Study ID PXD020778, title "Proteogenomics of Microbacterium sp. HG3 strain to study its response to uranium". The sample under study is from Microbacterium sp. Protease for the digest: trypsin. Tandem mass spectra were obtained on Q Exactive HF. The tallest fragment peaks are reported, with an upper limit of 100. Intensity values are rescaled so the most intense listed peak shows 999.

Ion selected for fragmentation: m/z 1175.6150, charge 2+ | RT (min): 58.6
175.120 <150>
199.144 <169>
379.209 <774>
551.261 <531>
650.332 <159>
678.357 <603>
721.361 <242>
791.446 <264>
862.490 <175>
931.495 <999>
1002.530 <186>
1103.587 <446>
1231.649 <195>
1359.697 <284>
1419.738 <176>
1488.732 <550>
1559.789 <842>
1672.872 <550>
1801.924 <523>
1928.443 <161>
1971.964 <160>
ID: VVVNHELAEQQTAPIAVGDFGR
Certainty: confident, 99%
Alternative assignments: n/a
Theoretical neutral mass: 2349.2077 Da
From protein: Chromosomal replication initiator protein DnaA (dnaA, A0ACD4B6B5)
Location: 83-104
Observed mass: 2349.215 Da
Order not fixed by the main ion series: V3-H5, P14-I15, G18-D19, F20-G21
Assigned peaks: 175.120 is y1+, 379.209 is y3+, 551.261 is y5+, 650.332 is y6+, 721.361 is y7+, 931.495 is y9+, 1002.530 is y10+, 1103.587 is y11+, 1231.649 is y12+, 1359.697 is y13+, 1488.732 is y14+, 1559.789 is y15+, 1672.872 is y16+, 1801.924 is y17+, 199.144 is b2+, 678.357 is b6+, 791.446 is b7+, 862.490 is b8+, 1419.738 is b13+